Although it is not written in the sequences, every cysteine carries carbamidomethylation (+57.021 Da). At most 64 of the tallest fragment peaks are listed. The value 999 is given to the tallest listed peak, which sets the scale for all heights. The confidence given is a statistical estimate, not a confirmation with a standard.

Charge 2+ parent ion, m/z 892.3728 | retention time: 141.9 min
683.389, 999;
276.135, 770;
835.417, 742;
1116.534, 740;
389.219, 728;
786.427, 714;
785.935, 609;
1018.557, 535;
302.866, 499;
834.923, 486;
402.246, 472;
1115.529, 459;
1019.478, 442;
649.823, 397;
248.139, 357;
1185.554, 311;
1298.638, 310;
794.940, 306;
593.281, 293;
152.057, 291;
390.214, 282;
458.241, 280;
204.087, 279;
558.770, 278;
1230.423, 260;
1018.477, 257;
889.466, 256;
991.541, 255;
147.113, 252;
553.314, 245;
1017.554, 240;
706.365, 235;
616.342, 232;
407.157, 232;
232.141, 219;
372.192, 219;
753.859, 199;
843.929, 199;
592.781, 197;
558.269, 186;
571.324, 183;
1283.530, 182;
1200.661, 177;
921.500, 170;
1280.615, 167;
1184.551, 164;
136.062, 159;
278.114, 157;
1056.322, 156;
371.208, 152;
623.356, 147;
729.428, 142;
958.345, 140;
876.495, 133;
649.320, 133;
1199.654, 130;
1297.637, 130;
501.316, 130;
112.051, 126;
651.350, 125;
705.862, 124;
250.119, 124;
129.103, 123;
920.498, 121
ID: (-17.03)-QS(+79.97)PECENFLDVGLGR
Chance of being right: 0.90
PTMs: cyclisation to pyroglutamate on the N-terminus and phosphorylation on S2
Chemical formula: C72H111N20O29PS
Precursor error: +1.5 ppm
Share of listed intensity explained: 9%
Cleavages seen: 6 of 14
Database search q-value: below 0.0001
Peaks accounted for: y2 232.141, b3-H3PO4 278.114, y4 402.246, b4-H3PO4 407.157, y5 501.316, y6 616.342, y7 729.428, y8 876.495

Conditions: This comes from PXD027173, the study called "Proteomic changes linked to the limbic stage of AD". Sample organism: Homo sapiens. Experimental condition: material: brain tissue, entorhinal cortex; clinical group: Alzheimer's disease (Braak stage III-IV); extract: Fe(III)-IMAC phosphopeptide enrichment. Proteolysis was carried out with trypsin. The instrument in this experiment was Q Exactive HF; ions were fragmented by HCD.